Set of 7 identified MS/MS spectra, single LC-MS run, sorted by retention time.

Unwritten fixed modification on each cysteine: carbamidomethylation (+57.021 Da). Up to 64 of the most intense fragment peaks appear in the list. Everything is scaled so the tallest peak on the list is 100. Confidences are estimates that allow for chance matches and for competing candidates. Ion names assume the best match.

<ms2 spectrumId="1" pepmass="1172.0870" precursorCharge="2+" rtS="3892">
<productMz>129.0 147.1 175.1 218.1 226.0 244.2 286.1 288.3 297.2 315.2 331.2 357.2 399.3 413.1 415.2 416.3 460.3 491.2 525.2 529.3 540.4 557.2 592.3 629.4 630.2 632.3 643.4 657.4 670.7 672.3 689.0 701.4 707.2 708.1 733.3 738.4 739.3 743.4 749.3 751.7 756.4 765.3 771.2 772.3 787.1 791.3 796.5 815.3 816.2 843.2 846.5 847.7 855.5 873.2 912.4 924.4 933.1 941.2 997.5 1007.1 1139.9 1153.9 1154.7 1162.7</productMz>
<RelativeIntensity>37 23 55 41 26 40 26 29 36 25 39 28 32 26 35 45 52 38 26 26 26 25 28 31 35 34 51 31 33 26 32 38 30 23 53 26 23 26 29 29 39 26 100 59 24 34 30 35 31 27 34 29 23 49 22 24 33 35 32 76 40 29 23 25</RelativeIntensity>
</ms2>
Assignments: 129.0 y1-H2O, 147.1 y1, 218.1 y2, 331.2 y3, 460.3 y4, 592.3 b5, 632.3 y6, 733.3 y7, 749.3 b14++, 846.5 y8, 933.1 y18++, 997.5 y19++, 1007.1 b19++
Best match: FSDEIGGHLM(ox)SGHIITTAEIAK 99%
Calculated mass: 2342.1576 Da; Residues the ladder does not order: F1-D3, G6-I14, T17-A18

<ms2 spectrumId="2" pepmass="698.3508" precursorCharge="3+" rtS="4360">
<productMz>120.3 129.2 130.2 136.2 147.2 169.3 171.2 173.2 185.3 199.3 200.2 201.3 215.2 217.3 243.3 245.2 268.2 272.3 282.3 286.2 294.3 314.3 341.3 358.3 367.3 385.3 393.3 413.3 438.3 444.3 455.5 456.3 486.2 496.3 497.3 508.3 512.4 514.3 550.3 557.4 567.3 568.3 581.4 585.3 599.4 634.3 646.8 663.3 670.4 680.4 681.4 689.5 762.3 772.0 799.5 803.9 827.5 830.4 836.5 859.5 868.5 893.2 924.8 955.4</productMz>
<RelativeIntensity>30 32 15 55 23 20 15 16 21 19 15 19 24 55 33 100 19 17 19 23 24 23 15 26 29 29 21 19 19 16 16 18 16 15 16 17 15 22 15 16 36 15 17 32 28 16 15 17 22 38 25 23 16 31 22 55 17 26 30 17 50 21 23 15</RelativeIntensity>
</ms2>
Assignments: 129.2 y1-H2O, 147.2 y1, 217.3 a2, 245.2 b2, 294.3 y2, 358.3 b3, 393.3 y3, 508.3 y4, 670.4 b7-H2O, 680.4 b13++, 803.9 y15++, 868.5 y16++
Best match: DEIEGSGILSKDDIIDVM(ox)K 99%
Calculated mass: 2092.0246 Da; Residues the ladder does not order: D1-E2, G5-D13

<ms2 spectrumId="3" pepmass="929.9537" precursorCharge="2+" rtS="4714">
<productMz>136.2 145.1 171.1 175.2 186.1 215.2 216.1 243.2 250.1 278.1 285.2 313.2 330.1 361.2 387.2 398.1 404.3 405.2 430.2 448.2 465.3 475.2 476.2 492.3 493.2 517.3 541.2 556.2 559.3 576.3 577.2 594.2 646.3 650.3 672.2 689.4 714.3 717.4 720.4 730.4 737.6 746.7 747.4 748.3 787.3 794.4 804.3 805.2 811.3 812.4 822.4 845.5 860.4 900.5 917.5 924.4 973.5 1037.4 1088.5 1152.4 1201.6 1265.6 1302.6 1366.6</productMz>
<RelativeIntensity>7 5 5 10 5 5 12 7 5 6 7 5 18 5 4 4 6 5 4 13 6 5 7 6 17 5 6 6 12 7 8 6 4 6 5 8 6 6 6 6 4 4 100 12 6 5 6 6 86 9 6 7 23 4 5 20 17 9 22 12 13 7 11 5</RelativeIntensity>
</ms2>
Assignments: 136.2 imm(Y), 145.1 b2, 175.2 y1, 216.1 b3, 313.2 b4-NH3, 330.1 b4, 465.3 a5, 475.2 b5-H2O, 476.2 b5-NH3, 493.2 b5, 556.2 y4, 576.3 b6-H2O, 577.2 b6-NH3, 594.2 b6, 689.4 b7-H2O, 714.3 y6, 804.3 b8-H2O, 811.3 y7, 812.4 y7 isotope, 822.4 b8, 917.5 b9-H2O, 924.4 y8, 1037.4 y9, 1152.4 y10, 1265.6 y11, 1366.6 y12
Best match: SGANYTLDLLPGTSFM(ox)R 99%
Calculated mass: 1857.8931 Da; Residues the ladder does not order: S1-G2, G12-T13, S14-M16

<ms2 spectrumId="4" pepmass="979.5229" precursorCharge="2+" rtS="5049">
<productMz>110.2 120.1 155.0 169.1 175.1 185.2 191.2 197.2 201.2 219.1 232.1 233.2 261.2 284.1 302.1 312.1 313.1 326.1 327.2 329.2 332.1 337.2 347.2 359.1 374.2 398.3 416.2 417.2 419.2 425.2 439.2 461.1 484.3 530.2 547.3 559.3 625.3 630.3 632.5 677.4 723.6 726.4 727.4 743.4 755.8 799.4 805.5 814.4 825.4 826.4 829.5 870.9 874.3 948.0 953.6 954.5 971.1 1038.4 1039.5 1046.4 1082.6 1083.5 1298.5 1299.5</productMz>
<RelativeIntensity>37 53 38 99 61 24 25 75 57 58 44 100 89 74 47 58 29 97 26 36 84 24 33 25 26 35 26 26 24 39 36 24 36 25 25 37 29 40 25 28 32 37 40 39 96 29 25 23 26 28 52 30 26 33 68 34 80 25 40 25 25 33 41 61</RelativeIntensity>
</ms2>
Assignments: 110.2 imm(H), 120.1 imm(F), 175.1 y1, 191.2 a2, 201.2 b2-H2O, 219.1 b2, 312.1 y2, 332.1 b3, 419.2 b4, 425.2 y3, 530.2 b5-NH3, 547.3 b5, 625.3 y5, 726.4 y6, 814.4 y14++, 825.4 y7, 953.6 y8, 954.5 y8 isotope, 1082.6 y9, 1298.5 y11
Best match: AFLSQLSEEQVTSLLHR 99%
Calculated mass: 1957.0269 Da; Residues the ladder does not order: A1-F2, S7-E8, S13-L14

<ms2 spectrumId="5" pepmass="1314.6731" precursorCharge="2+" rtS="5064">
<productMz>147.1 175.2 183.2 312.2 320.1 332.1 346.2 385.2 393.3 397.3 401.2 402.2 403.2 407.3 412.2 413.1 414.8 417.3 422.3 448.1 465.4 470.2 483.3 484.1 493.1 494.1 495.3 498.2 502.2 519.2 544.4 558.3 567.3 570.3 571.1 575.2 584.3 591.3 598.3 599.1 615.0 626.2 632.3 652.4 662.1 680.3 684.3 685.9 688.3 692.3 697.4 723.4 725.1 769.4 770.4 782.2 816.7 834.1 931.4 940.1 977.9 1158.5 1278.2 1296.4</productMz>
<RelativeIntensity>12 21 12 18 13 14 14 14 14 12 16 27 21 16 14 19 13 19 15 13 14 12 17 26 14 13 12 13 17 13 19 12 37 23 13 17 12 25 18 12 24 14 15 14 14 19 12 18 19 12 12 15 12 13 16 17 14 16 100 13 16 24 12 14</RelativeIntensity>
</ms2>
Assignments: 147.1 y1, 385.2 b4-NH3, 402.2 b4, 483.3 b5-H2O, 484.1 b5-NH3, 584.3 b6-H2O, 591.3 y5, 662.1 y6, 769.4 b8-NH3, 834.1 y8, 931.4 y9, 1158.5 y12
Best match: TNGEVTLAGGATSPLTGGLPATATEDVK 90%
Calculated mass: 2627.3290 Da; Residues the ladder does not order: T1-E4, V5-T16, G17-L19, A21-T22, T24-V27

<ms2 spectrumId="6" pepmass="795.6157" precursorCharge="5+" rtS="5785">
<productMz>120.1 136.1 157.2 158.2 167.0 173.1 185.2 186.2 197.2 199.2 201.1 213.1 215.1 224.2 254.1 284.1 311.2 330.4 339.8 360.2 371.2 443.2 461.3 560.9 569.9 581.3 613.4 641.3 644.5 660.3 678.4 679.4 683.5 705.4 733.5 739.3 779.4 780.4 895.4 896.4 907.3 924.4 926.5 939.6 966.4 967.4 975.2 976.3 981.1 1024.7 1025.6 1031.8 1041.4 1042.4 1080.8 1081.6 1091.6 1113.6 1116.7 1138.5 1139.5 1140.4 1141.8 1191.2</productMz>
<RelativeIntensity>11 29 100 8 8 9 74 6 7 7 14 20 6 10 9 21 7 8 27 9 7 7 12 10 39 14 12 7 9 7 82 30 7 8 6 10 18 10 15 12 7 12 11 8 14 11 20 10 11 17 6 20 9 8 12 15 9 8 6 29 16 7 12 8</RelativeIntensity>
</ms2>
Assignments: 120.1 imm(F), 136.1 imm(Y), 157.2 a2, 167.0 b2-H2O, 185.2 b2, 284.1 y2 or b3, 339.8 y6++, 371.2 y3, 569.9 y10++, 581.3 y5, 613.4 y11++, 660.3 y6-H2O, 678.4 y6, 679.4 y6 isotope, 705.4 y13++, 779.4 y7, 780.4 y7 isotope, 926.5 y8, 966.4 b19-NH3++ or b19-H2O++, 975.2 b19++, 1031.8 b20++, 1041.4 y9, 1116.7 b22++, 1138.5 y10 or b11-NH3
Best match: AIVTNDSGLM(ox)HVAAALDRPLVALYGPSSPDFTPPLSHK 90%
Calculated mass: 3973.0408 Da; Residues the ladder does not order: A1-I2, V3-P19, V21-A22, L23-G25, P26-S27, P34-L35, S36-K38

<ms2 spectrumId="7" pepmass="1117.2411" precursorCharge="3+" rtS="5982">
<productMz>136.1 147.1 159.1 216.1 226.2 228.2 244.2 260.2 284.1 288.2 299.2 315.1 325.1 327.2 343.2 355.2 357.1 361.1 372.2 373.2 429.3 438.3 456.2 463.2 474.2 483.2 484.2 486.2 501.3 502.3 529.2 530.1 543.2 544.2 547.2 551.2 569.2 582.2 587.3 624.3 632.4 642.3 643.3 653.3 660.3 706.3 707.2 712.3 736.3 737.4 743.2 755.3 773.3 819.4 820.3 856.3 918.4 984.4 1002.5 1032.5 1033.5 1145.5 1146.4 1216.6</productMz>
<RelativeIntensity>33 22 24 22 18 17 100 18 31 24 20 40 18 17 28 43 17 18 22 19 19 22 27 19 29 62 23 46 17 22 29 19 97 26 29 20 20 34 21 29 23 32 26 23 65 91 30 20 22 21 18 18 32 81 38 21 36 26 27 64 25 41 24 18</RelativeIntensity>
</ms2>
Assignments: 136.1 imm(Y), 147.1 y1, 159.1 imm(W), 244.2 y2, 288.2 b2, 315.1 y3, 357.1 b3-H2O, 429.3 y4, 486.2 y5, 529.2 b5-H2O, 543.2 y6, 544.2 y6 isotope, 547.2 b5, 642.3 b6-H2O, 660.3 b6, 706.3 y7, 707.2 y7 isotope, 755.3 b7-H2O, 773.3 b7, 819.4 y8, 820.3 y8 isotope, 856.3 b8-H2O, 918.4 y9, 984.4 b9-H2O, 1002.5 b9, 1032.5 y10, 1033.5 y10 isotope, 1145.5 y11, 1146.4 y11 isotope, 1216.6 y12
Best match: WTSTAIITQPDAAQVATYTNALNVLYGGNAPK 99%
Calculated mass: 3348.6990 Da; Residues the ladder does not order: W1-T2, S3-A5, T8-Q9, P10-N20

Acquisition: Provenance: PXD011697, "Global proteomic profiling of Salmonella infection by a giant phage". Sample origin: Salmonella phage SPN3US. Sample conditions: material: cells; medium: M9CA medium with glucose. The protease here was trypsin. MS/MS acquired on Orbitrap Fusion Lumos. Fragment tolerance: 0.5 m/z.